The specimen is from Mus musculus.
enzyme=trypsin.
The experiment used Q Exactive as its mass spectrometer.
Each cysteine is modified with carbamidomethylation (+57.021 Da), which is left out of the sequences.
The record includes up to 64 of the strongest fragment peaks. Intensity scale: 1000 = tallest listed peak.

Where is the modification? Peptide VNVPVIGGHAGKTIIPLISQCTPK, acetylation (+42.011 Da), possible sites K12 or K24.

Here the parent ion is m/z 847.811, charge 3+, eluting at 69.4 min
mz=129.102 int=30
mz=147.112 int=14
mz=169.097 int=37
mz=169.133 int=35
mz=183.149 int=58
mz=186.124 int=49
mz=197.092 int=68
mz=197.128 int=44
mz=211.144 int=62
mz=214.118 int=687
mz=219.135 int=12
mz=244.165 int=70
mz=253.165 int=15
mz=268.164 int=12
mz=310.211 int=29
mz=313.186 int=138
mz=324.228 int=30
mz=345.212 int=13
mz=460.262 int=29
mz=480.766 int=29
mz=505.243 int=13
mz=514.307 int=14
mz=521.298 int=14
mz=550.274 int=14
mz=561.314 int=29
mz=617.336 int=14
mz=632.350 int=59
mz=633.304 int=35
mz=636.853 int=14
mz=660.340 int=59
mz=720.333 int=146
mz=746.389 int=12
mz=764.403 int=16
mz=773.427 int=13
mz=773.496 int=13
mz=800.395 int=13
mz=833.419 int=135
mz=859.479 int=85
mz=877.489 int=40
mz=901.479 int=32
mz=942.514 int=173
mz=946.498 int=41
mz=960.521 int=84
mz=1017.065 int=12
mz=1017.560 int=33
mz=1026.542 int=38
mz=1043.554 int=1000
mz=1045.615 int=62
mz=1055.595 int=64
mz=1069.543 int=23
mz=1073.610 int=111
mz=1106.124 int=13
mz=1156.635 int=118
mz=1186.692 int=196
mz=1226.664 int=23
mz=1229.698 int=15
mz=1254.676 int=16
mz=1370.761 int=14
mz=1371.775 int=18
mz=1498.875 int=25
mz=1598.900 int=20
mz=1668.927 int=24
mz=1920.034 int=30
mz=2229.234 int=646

It sits on K12: VNVPVIGGHAGK[Acetyl]TIIPLISQCTPK. Compatible with y6 at 720.333, y7 at 833.419 and y9 at 1043.554: K12. Not compatible: K24.

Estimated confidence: almost certain
Annotation: 147.11 is y1 | 244.17 is y2 | 345.21 is y3 | 505.24 is y4 | 633.30 is y5 | 720.33 is y6 | 833.42 is y7 | 946.50 is y8 | 1043.55 is y9 | 1156.64 is y10 | 1370.76 is y12 | 1668.93 is y15 | 1920.03 is y18 | 960.52 is y18++ | 1017.07 is y19++ | 2229.23 is y21 | 214.12 is b2 | 313.19 is b3 | 636.85 is b13++ | 1498.88 is b15 | 129.10 is y1-H2O | 1106.12 is y21-H2O++ | 197.09 is b2-NH3 | 186.12 is a2 | 169.13 is internal-VP-CO | 183.15 is internal-IP-CO | 197.13 is internal-VP | 211.14 is internal-IP | 310.21 is internal-PVI | 324.23 is internal-IIP | 561.31 is internal-PVIGGH | 1371.78 is y12 isotope